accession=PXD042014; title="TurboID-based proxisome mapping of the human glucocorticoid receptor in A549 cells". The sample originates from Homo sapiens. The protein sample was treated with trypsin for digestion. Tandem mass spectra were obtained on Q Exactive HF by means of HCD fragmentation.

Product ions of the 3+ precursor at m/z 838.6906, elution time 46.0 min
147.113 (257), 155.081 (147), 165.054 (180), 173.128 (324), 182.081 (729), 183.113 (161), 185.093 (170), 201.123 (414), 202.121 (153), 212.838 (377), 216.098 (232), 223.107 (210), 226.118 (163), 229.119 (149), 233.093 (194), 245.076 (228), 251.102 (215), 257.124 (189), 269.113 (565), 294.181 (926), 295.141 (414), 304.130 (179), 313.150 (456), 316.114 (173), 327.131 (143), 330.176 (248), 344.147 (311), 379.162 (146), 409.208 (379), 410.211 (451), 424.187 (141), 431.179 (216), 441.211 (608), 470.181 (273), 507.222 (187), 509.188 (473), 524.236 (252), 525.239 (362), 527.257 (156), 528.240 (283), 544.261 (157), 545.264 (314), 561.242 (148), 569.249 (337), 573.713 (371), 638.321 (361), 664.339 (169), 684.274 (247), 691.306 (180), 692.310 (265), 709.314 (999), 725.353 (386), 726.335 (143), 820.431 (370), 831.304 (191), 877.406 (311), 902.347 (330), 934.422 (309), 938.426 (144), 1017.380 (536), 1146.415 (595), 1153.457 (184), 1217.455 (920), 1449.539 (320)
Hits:
  NSMHVDM[Oxidation]ADEAYSIGPAPSQQSY, 99%
Backbone bonds with an ion: 13 of 22
From protein: Methylcrotonoyl-CoA carboxylase subunit alpha, mitochondrial (MCCC1, Q96RQ3)
Position in protein: 85-107
Organism: Homo sapiens
Neutral mass: 2513.050 Da
Residues the ladder does not order: N1-H4, Y12-I14, P16-A17, P18-Q21
Fragment annotation: 182.08 [y1+]; 269.11 [y2+]; 709.31 [y6+]; 877.41 [y8+]; 934.42 [y9+]; 470.18 [b4+]; 569.25 [b5+]; 684.27 [b6+]; 831.30 [b7+]; 902.35 [b8+]; 1017.38 [b9+]; 509.19 [b9++]; 1146.42 [b10+]; 573.71 [b10++]; 1217.46 [b11+]; 251.10 [y2-H2O+]; 379.16 [y3-H2O+]; 507.22 [y4-H2O+]; 691.31 [y6-H2O+]; 1153.46 [b11-CH4SO+]; 1449.54 [b13-H2O+]; 155.08 [internal GP]; 173.13 [internal SI-CO]; 183.11 [internal SI-H2O]; 185.09 [internal PS]; 201.12 [internal SI]; 216.10 [internal SQ]; 226.12 [internal GPA]; 245.08 [internal DE]; 257.12 [internal QQ]; 295.14 [internal PSQ-H2O]; 313.15 [internal PSQ]; 316.11 [internal ADE]; 441.21 [internal PSQQ]; 528.24 [internal PSQQS]